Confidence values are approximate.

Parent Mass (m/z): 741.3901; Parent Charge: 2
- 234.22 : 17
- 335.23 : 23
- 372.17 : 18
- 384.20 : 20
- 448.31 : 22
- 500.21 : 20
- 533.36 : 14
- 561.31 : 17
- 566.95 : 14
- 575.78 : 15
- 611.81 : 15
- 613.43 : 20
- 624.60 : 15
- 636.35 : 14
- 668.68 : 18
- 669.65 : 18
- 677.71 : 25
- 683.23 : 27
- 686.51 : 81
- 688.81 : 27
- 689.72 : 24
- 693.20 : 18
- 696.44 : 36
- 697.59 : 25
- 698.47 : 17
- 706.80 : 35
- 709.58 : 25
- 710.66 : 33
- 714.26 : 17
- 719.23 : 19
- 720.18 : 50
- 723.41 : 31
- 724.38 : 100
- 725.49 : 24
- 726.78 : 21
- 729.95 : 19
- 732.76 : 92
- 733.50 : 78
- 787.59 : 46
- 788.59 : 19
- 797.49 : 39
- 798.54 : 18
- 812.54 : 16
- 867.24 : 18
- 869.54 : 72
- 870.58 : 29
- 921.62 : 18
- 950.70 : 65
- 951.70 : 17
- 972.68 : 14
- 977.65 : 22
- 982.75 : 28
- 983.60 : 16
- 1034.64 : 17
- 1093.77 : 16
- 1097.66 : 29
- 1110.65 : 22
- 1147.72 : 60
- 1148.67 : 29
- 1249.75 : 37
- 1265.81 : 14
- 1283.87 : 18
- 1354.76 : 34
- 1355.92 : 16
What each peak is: y2 = 234.22 | y3 = 335.23 | b3 = 372.17 | y4 = 448.31 | b4 = 500.21 | y5 = 561.31 | b5 = 613.43 | b12 2+ or y12-H2O 2+ = 668.68 | y12 2+ = 677.71 | parent-H2O 2+ = 732.76 | y7 = 812.54 | y8 = 869.54 | y8 M+1 = 870.58 | b8 = 921.62 | y9 = 982.75 | y9 M+1 = 983.60 | b9 = 1034.64 | y10-NH3 = 1093.77 | y10 = 1110.65 | b10 = 1147.72 | b10 M+1 = 1148.67
Call: [Carbamidomethyl]-ANEQLGNHIITSK
Estimated probability: 85%
Alternatives: none
Mods: carbamidomethylation on the N-terminus
Monoisotopic mass: 1480.7634 Da
Matched intensity: 32%
Cleavages seen: 9 of 12
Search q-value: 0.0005
Source protein: cysteine desulfurase (NWMN_1524, A0A0H3KD37)
Location: 84-96
Taxon: Staphylococcus aureus
Neutral mass: 1480.766 Da

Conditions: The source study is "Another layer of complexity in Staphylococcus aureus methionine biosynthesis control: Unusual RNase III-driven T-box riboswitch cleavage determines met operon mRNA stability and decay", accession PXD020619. The sample comes from Staphylococcus aureus subsp. aureus str. Newman. The sample: strain: Newman; material: cells; medium: chemically defined medium without methionine; treatment: methionine addition after methionine deprivation; dose: 10 mM methionine; time: 60 min after methionine addition; method: Orbitrap Elite, label-free. The proteins were cleaved with trypsin. Fragmented by CID. Fragments were measured at unit resolution, so match them within 0.5 m/z.